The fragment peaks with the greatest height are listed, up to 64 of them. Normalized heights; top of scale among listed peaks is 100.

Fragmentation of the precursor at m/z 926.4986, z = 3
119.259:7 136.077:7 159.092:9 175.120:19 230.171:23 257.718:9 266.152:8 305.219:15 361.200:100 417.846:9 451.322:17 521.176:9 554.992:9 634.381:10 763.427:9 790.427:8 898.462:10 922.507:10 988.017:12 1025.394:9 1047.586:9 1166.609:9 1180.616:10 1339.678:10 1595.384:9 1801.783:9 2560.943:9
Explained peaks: 175.120: y1; 361.200: y2; 1047.586: y8; 1339.678: y10; 634.381: b3; 763.427: b4; 922.507: b10^2; 988.017: b11^2; 136.077: imm Y; 159.092: imm W; 305.219: tag ion
Best hit: (tmtpro)-VTEENK(tmtpro)EEYIMLLTDWR (prob. 99%)
Elemental formula: C112[13C]14H199N25[15N]4O38S | Precursor error: +4.9 ppm | Matched intensity: 56% | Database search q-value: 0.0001 | Neutral mass: 2776.474 Da

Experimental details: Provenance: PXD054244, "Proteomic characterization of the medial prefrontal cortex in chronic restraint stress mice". Sample from Mus musculus. The sample: material: medial prefrontal cortex. For digestion, trypsin was used. Instrument of acquisition: Orbitrap Fusion Lumos.